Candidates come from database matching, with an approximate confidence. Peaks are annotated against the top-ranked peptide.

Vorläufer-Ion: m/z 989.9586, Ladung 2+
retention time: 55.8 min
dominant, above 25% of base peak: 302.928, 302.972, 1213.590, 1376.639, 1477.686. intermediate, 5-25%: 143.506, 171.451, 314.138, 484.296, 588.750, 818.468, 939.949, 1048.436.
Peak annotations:
  818.47 y7
  1213.59 y10 +CYE
  1376.64 y11 +Y
  1477.69 y12 +T
  314.14 b3 +TPD
Peptide matches:
  TPDTSTYCYETAEKITR: strong
PTMs: none; Monoisotopic mass: 1977.8990 Da; Mass error: +1.9 ppm; Matched intensity: 33%; Residues the ladder does not order: T1-D3, T4-S5, C8-E10, T11-R17

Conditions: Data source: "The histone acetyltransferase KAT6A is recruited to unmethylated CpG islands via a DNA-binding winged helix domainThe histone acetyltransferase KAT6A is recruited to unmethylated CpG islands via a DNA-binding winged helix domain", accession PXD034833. The sample was prepared from Homo sapiens. Sample conditions: strain: HEK293; material: cells; extract: FLAG immunoprecipitation. The protease here was trypsin. Fragmentation was carried out by HCD, with Q Exactive HF as the instrument.